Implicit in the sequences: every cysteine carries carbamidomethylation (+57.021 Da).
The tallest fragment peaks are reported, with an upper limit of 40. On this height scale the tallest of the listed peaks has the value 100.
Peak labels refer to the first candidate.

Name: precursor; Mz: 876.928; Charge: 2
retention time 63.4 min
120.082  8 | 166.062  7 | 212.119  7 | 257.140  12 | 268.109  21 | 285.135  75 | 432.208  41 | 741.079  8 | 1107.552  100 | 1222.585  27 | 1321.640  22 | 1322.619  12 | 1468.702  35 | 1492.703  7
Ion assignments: imm(F) = 120.082 | a2 = 257.140 | b2 = 285.135 | b3 = 432.208 | y9 = 1107.552 | y10 = 1222.585 | y11 = 1321.640 | y12 = 1468.702
Match: FHFVDPYMEAVIER
Confidence: 90%
Chemical formula: C82H117N19O22S | Calculated monoisotopic mass: 1751.8341 Da | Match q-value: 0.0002 | Protein: Ubiquinone biosynthesis protein UbiV (ubiV, Q577A5) | Protein's organism: Brucella abortus | Neutral mass: 1751.841 Da | Order taken from the database: F1-H2, P6-R14

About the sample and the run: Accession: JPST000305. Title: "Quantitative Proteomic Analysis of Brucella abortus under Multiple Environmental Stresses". Sample source (organism): Brucella abortus. Sample conditions: strain: 104-M; material: cells. The digesting enzyme was trypsin. Acquisition was done on Q Exactive.